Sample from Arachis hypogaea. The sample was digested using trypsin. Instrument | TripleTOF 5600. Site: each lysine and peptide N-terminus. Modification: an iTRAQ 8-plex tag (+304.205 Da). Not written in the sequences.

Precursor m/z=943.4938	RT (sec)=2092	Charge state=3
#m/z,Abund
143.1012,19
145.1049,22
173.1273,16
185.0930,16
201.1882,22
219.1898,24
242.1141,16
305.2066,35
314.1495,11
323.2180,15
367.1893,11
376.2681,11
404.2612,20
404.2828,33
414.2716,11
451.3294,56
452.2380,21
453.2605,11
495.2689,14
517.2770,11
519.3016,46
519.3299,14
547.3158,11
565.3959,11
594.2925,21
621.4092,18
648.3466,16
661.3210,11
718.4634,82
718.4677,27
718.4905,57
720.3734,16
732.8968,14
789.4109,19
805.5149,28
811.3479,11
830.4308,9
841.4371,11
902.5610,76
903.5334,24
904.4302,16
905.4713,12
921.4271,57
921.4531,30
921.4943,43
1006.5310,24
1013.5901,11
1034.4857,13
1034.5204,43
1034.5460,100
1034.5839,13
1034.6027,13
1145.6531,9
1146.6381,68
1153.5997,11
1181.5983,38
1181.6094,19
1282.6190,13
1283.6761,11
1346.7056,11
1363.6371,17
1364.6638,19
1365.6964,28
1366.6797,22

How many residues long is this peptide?
21 residues.

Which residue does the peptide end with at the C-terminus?
That is lysine (K).

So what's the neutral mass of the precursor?
Taking the proton mass 1.00728 off the m/z and then multiplying by 3 gives 2827.460 Da.

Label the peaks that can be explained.
SPG internal: 242.1141
b1: 404.2828
b2: 519.3016
y4: 718.4677
b4: 720.3734
b5-H2O: 789.4109
y5: 805.5149
y6: 902.5610
b6-NH3: 904.4302
b6: 921.4531
y7-H2O: 1013.5901
b7: 1034.5460
y8: 1146.6381
b8: 1181.6094
b10-H2O: 1365.6964
b10-NH3: 1366.6797

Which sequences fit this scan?
VDSNSNLFTTVTVDEPSPGLK - 99%

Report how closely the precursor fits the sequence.
A theoretical m/z of 943.5094 puts the error at -16.6 ppm.

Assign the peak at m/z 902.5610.
The peak at m/z 902.5610 belongs to y6, i.e. the last 6 residues (PSPGLK), charge 1+.

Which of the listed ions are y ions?
y4, y5, y6 and y8.

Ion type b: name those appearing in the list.
b1, b2, b4, b6, b7 and b8.